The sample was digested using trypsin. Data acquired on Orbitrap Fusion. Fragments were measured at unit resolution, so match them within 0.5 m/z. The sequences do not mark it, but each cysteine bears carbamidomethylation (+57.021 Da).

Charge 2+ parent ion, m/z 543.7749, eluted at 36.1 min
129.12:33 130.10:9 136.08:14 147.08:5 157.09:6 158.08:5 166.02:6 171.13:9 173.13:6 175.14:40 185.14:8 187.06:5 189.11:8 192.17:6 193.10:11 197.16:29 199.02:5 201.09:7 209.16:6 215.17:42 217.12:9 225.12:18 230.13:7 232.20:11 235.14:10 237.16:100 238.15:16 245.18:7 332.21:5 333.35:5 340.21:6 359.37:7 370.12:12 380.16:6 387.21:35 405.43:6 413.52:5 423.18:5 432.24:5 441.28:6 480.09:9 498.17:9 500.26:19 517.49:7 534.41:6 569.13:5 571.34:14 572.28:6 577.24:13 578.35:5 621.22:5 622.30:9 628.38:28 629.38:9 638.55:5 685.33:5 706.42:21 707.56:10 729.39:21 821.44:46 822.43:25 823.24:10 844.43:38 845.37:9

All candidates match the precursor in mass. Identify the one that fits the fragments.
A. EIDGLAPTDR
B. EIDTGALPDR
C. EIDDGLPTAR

Which one? B, EIDTGALPDR. b and y ions with a match: 4 for A, 8 for B and 4 for C.

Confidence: very strong
Peak labels: 215.17 [a(2)], 175.14 [y(1)], 844.43 [y(8)], 387.21 [y(3)], 628.38 [y(6)], 729.39 [y(7)], 500.26 [y(4)], 225.12 [b(2)-H2O], 571.34 [y(5)], 370.12 [y(3)-NH3], 629.38 [y(6) isotope], 498.17 [b(5)-H2O], 845.37 [y(8) isotope], 157.09 [y(1)-H2O], 340.21 [b(3)-H2O], 572.28 [y(5) isotope], 441.28 [b(4)-H2O]